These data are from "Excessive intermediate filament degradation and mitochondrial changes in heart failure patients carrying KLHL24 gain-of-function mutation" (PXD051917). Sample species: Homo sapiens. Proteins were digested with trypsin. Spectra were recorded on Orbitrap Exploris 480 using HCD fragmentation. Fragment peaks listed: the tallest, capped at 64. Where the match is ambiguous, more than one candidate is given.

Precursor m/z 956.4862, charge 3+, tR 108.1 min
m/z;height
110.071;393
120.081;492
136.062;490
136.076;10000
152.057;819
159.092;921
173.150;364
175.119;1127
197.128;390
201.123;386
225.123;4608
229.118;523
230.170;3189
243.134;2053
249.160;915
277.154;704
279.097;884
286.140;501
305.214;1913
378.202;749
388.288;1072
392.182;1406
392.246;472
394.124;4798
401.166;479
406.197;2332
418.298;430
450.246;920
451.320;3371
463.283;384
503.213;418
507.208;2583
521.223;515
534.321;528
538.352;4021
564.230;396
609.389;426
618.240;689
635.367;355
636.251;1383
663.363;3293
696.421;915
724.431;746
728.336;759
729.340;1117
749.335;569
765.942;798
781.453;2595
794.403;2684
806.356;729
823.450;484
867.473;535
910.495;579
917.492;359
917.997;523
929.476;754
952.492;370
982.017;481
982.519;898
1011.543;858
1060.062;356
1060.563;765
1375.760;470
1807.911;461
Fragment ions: y1+ +K(tmtpro) 451.320, y2+ +S 538.352, y3+ +W 724.431, y4+ +G 781.453, y5+ +E 910.495, y6+ +T 1011.543, y8++ +SK(tmtpro) 765.942, y9++ +D 823.450, y11++ +TS 917.492, y12++ +E 982.017, y14++ +GV 1060.062, b2+ +(ac)-SL 243.134, b3+ +Y 406.197, b4+ +D 521.223, b5+ +D 636.251, b6+ +L 749.335, b7+ +G 806.356, b2-H2O+ 225.123, b4-H2O+ 503.213, b5-H2O+ 618.240, a3+ 378.202, int(DL-CO) 201.123, int(DL) 229.118, int(LY-CO) 249.160, int(LY) 277.154, int(YD) 279.097, int(DLG) 286.140, int(LYD) 392.182, int(YDD) 394.124, int(DDLG) 401.166, int(LYDD) 507.208, int(DSK(tmtpro)) 635.367, immonium Y 136.076, immonium W 159.092, tag ion 305.214, y11++ isotope 917.997, y12++ isotope 982.519, y14++ isotope 1060.563
Top candidate: (ac)-SLYDDLGVETSDSK(tmtpro)TEGWSK(tmtpro) 0.99
Molecular formula: C113[13C]14H197N25[15N]4O45; Calculated mass: 2866.4369 Da; Share of listed intensity explained: 71%; Backbone bonds with an ion: 16 of 19; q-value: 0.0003; Source protein: Splicing factor 45 (RBM17, Q96I25); Position in protein: 2-21; Measured neutral mass: 2866.437 Da; Residues whose order the peaks leave open: S1-L2, T10-S11, S13-K14